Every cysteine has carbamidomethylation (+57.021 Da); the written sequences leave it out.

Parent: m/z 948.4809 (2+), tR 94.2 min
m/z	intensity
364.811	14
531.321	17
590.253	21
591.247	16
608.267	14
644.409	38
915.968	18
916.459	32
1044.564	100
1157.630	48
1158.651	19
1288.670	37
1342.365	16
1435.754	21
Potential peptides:
  SGNTTFMIGVEDIRVEK (0.90)
Modified residues: none
Monoisotopic mass: 1894.9459 Da
Precursor error: +0.7 ppm
Intensity explained: 76%
Bond coverage: 6 of 16
Neutral mass: 1894.947 Da
Order taken from the database: S1-T5, G9-D12, R14-K17
Identified fragments:
531.32,y4
590.25,b6-H2O
591.25,b6-NH3
608.27,b6
644.41,y5
1044.56,y9
1157.63,y10
1288.67,y11
1435.75,y12

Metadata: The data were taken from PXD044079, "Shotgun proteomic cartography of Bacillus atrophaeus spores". The sample material stems from Bacillus atrophaeus ATCC 9372. Experimental condition: strain: ATCC 9372; material: spores; extract: SDS-PAGE single band, trypsin digest. The enzyme used for digestion was trypsin. Data acquired on Q Exactive HF.